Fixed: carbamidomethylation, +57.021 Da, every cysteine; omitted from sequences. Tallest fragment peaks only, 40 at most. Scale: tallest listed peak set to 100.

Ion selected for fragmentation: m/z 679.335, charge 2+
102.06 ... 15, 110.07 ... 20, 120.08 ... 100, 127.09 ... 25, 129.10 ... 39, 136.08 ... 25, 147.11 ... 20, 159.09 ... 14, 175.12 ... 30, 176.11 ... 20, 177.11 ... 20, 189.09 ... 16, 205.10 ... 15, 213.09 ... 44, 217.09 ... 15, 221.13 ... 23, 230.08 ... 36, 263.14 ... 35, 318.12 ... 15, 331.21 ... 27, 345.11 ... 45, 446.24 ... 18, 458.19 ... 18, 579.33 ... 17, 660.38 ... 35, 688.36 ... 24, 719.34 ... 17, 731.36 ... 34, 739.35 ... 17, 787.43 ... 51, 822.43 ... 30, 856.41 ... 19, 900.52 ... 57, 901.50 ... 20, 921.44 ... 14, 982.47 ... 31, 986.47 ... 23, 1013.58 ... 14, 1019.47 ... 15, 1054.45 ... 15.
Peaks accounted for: no assignments
Candidate: unidentified
Measured neutral mass: 1356.655 Da

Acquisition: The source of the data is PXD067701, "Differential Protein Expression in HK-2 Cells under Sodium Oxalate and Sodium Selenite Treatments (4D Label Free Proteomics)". Organism of origin: Homo sapiens. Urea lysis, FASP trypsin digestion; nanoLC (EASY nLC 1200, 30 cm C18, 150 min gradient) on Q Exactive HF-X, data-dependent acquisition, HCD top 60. Sample details: strain: HK-2; material: cells. Digested with trypsin. The peptide ions were fragmented by HCD.